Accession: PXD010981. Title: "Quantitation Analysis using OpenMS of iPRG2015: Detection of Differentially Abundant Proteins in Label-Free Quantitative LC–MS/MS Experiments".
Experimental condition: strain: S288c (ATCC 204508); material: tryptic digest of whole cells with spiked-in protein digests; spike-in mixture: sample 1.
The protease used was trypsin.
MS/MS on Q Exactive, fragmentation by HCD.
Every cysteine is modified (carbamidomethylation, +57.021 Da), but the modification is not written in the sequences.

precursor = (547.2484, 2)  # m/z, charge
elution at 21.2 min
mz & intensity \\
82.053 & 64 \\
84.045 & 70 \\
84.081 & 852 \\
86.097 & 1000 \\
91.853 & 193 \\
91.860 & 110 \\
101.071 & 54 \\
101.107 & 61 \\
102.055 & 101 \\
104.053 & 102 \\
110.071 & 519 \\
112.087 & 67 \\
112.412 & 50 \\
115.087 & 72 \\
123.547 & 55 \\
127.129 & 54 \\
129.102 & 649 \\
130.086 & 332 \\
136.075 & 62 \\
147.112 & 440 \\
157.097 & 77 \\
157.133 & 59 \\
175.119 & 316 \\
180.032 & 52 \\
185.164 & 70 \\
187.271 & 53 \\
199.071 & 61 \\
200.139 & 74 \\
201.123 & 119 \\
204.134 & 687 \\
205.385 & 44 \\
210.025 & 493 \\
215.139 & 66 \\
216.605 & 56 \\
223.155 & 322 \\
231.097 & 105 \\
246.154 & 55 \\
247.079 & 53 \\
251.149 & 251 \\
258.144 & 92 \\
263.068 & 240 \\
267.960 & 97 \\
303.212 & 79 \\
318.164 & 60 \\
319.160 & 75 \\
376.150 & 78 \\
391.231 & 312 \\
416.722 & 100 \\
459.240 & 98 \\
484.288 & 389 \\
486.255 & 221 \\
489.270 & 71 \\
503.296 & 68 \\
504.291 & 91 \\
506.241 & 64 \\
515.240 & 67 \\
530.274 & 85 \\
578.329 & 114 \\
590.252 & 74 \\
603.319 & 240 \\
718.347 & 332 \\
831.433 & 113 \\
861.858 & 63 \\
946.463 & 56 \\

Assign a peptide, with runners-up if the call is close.
M[Oxidation]DLDNGERK
Confidence: 0.99

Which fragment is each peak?
m/z 147.112: y1
m/z 303.212: y2
m/z 489.270: y4
m/z 603.319: y5
m/z 718.347: y6
m/z 831.433: y7
m/z 946.463: y8
m/z 263.068: b2
m/z 376.150: b3
m/z 129.102: y1-H2O
m/z 130.086: y1-NH3
m/z 199.071: b2-CH4SO
m/z 84.045: immonium E-H2O
m/z 84.081: immonium K-NH3
m/z 86.097: immonium L/I
m/z 101.107: immonium K
m/z 102.055: immonium E
m/z 104.053: immonium M
m/z 112.087: immonium R-NH3

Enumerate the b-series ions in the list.
b2 and b3.

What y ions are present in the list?
y1, y2, y4, y5, y6, y7 and y8.